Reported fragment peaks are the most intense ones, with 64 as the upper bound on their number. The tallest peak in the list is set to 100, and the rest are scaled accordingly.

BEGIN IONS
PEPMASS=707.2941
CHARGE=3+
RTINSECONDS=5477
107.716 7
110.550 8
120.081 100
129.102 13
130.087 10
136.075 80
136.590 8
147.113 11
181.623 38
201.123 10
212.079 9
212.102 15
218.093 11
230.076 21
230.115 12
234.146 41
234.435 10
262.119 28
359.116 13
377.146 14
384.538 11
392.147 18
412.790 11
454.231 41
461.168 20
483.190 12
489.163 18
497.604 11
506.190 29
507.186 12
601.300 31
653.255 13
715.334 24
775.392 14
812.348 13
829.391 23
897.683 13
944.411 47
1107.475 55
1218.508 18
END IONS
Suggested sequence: FNDEFMTQYDNNFGYSK
Certainty: 99%
Chemical formula: C95H126N22O32S; Theoretical neutral mass: 2118.8629 Da; Error: -1.2 ppm; Cleavages seen: 11 of 16; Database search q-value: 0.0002; Taxon: Arabidopsis thaliana; Measured neutral mass: 2118.860 Da; Order taken from the database: F1-N2, M6-Q8, G14-Y15
Fragment matches: {"imm F": 120.081, "imm Y": 136.075, "y9": 1107.475, "y8": 944.411, "y2": 234.146, "y4": 454.231, "y5": 601.300, "b4": 506.190, "b2": 262.119, "y7": 829.391, "int. ND": 230.076, "int. DEF": 392.147, "b4-NH3": 489.163, "y10-NH3": 1218.508, "int. TQ-H2O": 212.102, "b3": 377.146, "b5": 653.255, "y1-H2O": 129.102, "int. TQ": 230.115, "int. YDNN": 507.186, "y1": 147.113, "y1-NH3": 130.087}

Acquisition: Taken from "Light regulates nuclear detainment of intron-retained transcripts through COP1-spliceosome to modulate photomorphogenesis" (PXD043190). Material from Arabidopsis thaliana was analysed. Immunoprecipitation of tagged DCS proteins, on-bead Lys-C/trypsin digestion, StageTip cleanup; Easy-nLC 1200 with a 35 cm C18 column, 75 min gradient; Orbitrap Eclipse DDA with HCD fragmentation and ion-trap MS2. Sample details: genotype: DCS3 overexpression (HA tag); treatment: immunoprecipitation bait DCS3 (HA tag). The protease here was trypsin. Tandem mass spectra were obtained by HCD.